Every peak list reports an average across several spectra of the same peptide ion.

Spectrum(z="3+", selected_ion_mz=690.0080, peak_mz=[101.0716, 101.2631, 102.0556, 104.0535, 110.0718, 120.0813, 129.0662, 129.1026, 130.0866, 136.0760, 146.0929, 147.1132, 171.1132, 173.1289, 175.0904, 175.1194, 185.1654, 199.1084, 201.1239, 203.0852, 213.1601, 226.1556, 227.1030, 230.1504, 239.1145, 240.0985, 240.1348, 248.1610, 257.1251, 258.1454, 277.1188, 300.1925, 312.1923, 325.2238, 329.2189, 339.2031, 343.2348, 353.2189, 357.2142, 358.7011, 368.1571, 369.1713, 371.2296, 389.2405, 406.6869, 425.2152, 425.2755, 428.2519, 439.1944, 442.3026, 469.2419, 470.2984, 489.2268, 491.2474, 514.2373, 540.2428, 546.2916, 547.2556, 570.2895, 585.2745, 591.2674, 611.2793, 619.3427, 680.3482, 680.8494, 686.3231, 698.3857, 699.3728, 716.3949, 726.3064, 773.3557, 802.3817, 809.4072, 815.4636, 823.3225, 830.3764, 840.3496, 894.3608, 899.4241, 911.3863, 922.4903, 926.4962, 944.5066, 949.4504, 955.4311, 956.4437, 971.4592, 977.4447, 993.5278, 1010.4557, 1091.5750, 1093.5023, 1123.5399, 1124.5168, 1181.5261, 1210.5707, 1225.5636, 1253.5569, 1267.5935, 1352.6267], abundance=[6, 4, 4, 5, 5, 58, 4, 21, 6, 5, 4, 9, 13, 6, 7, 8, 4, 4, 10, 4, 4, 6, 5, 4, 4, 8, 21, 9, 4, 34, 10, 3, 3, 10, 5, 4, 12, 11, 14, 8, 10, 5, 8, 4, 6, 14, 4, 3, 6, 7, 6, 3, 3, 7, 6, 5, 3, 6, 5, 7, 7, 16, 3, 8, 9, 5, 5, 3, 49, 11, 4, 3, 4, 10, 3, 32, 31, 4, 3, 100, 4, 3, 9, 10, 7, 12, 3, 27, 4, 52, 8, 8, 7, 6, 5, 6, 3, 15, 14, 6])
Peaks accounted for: y1 +K at 147.1132, y2 +T at 248.1610, y4 +NE at 491.2474, y5 +K at 619.3427, y6 +P at 716.3949, y6^2+ at 358.7011, y7 +V at 815.4636, y8 +E at 944.5066, y9 +F at 1091.5750, y9^2+ at 546.2916, b5 at 514.2373, b6 +A at 585.2745, b7 +T at 686.3231, b8 +S at 773.3557, b9 +G at 830.3764, b10 +F at 977.4447, b10^2+ at 489.2268, b11 +F at 1124.5168, b12 +E at 1253.5569, b13 +V at 1352.6267, y1-H2O at 129.1026, y1-NH3 at 130.0866, y2-H2O at 230.1504, y6-H2O at 698.3857, y6-NH3 at 699.3728, y8-H2O at 926.4962, b9-H2O^2+ at 406.6869, a9 at 802.3817, a10 at 949.4504, a12 at 1225.5636, int. VPK at 325.2238, int. SGFF at 439.1944, int. PKNE at 469.2419, int. PKNET at 570.2895, imm(E) at 102.0556, imm(F) at 120.0813
Candidates:
1) RNGGEATSGFFEVPKNETK 0.99
Modified residues: none
Formula: C89H138N26O31
Calculated mass: 2067.0021 Da
Backbone bonds with an ion: 13 of 18
Protein: Signal peptidase I (lepB, P00803)
Protein's organism: Escherichia coli
Residues whose order the peaks leave open: R1-E5, N16-E17

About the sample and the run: Derived from Escherichia coli. The data were collected using HCD fragmentation.